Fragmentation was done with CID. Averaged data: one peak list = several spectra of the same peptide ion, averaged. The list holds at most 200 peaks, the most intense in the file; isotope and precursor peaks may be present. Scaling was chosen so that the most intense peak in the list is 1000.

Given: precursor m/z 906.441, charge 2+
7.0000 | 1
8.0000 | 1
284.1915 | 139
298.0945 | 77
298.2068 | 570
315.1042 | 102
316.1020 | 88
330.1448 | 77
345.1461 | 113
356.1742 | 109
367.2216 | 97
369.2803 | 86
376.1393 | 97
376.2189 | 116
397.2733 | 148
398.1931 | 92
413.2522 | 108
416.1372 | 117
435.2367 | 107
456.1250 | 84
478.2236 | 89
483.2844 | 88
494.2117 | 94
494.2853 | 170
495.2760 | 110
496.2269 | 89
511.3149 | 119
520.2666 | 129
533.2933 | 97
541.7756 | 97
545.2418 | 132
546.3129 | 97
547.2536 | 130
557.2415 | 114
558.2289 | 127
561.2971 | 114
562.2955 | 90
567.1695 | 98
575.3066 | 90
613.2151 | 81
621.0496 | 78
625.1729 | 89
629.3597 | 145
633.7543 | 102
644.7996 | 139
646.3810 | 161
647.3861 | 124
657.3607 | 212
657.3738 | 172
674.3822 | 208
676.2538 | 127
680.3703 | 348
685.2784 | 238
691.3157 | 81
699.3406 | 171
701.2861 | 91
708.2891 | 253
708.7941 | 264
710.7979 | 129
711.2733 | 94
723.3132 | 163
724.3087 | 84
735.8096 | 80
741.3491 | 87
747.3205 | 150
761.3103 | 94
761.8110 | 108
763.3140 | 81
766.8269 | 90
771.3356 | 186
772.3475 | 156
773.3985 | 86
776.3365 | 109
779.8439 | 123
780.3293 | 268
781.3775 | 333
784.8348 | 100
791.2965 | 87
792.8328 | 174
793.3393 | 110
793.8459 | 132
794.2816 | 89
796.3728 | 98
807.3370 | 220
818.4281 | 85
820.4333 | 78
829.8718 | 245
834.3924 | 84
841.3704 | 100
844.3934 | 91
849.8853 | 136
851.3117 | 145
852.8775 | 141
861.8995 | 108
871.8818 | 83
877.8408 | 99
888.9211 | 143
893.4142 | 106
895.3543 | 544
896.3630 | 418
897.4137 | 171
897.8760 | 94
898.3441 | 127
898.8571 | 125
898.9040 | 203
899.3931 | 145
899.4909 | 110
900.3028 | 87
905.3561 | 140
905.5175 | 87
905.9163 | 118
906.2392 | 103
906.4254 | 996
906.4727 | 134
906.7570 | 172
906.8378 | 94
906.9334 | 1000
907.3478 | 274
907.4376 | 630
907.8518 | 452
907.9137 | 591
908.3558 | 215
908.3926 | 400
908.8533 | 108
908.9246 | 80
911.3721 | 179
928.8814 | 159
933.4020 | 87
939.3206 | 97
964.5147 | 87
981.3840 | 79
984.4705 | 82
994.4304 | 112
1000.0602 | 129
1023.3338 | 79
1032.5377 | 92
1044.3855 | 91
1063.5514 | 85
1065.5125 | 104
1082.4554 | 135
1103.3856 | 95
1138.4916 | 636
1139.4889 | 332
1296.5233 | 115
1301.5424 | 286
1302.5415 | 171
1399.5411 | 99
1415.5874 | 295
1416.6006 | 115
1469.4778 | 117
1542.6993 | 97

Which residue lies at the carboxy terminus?
Arginine [R].

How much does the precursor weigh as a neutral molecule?
By the relation M = (m/z − 1.00728) × 2, M is 1810.867 Da.

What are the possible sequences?
ILAVNYGSVDGC[+57.0215]QYPR - 99%

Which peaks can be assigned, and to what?
284.1915 (int(LAV)) | 298.2068 (b3) | 369.2803 (a4) | 397.2733 (b4) | 435.2367 (y3) | 494.2853 (b5-NH3) | 511.3149 (b5) | 646.3810 (a6) | 647.3861 (a6 isotope) | 657.3607 (b6-NH3) | 674.3822 (b6) | 708.2891 (y12++) | 708.7941 (y12++ isotope) | 723.3132 (y5) | 724.3087 (y5 isotope) | 763.3140 (y6-NH3) | 780.3293 (y6) | 784.8348 (y14-NH3++) | 818.4281 (b8) | 841.3704 (y15-NH3++) | 849.8853 (y15++) | 895.3543 (y7) | 896.3630 (y7 isotope) | 897.4137 (parent-H2O++) | 899.4909 (b9-H2O) | 906.4254 (parent++) | 994.4304 (y8) | 1032.5377 (b10) | 1138.4916 (y10) | 1139.4889 (y10 isotope) | 1301.5424 (y11) | 1302.5415 (y11 isotope) | 1415.5874 (y12) | 1416.6006 (y12 isotope)